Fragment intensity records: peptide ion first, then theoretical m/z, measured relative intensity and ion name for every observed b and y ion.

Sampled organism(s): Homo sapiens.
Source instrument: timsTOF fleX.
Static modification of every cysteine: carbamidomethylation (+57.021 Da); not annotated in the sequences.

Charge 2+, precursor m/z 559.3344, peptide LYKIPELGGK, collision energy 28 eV
374.240 34 y4
503.282 53 y5
615.386 34 b5
713.419 69 y7
744.429 73 b6
857.513 100 b7
971.556 10 b9
1004.578 19 y9

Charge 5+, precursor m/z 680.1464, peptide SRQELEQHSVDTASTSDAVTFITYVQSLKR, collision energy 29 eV
303.214 43 y2
447.264 100 y7²⁺
497.788 54 y8²⁺
501.242 18 b4
554.330 41 y9²⁺
597.797 51 b10²⁺
614.326 15 b5
627.864 38 y10²⁺
631.389 48 y5
655.310 42 b11²⁺
678.388 64 y11²⁺
727.922 33 y12²⁺
730.457 29 y6
741.353 48 b13²⁺
743.368 16 b6
763.440 48 y13²⁺
784.869 67 b14²⁺
820.954 55 y14²⁺
864.470 79 y15²⁺
871.427 81 b7
893.520 15 y7
914.994 44 y16²⁺
936.422 59 b17²⁺
958.510 37 y17²⁺
971.940 57 b18²⁺
994.568 24 y8
1008.486 28 b8
1107.652 16 y9

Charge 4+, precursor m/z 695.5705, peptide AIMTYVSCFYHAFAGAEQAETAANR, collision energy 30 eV
532.284 26 y5
661.326 76 y6
732.363 75 y7
860.422 82 y8
1050.963 100 y19²⁺
1662.744 13 b14

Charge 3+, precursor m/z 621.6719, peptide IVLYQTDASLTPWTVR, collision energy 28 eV
561.314 61 y4
617.366 86 b5
658.367 100 y5
759.415 82 y6
833.440 69 b7
904.477 18 b8
991.509 89 b9

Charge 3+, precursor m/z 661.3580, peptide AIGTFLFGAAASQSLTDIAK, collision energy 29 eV
331.234 38 y3
343.198 40 b4
374.216 47 y7²⁺
446.261 42 y4
481.761 53 y9²⁺
490.266 40 b5
517.280 45 y10²⁺
547.309 54 y5
552.798 18 y11²⁺
588.317 37 y12²⁺
603.350 39 b6
660.393 30 y6
690.362 27 y14²⁺
746.904 60 y15²⁺
747.425 39 y7
750.419 23 b7
807.440 30 b8
875.483 20 y8
878.477 100 b9
899.473 42 y18²⁺
949.514 25 b10
962.515 33 y9
1020.551 15 b11
1033.552 13 y10
1104.589 27 y11
1107.583 18 b12
1175.627 29 y12
1232.648 29 y13
1379.717 27 y14

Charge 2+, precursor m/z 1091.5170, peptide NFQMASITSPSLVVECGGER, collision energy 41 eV
390.177 58 b3
418.204 45 y4
521.218 95 b4
578.235 61 y5
592.255 100 b5
679.287 72 b6
707.278 58 y6
792.371 60 b7
806.346 82 y7
893.419 81 b8
905.415 92 y8
980.451 34 b9
1018.499 28 y9
1105.531 42 y10
1202.583 37 y11
1277.620 37 b12
1289.615 45 y12
1376.688 17 b13
1390.663 42 y13
1590.779 31 y15

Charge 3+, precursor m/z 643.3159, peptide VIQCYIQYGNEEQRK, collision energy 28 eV
341.218 48 b3
512.246 94 y8²⁺
560.315 21 y4
664.312 50 b5
714.349 57 y11²⁺
794.365 9 y12²⁺
858.394 100 y13²⁺
860.422 62 y7
905.455 51 b7
914.936 25 y14²⁺
1023.485 22 y8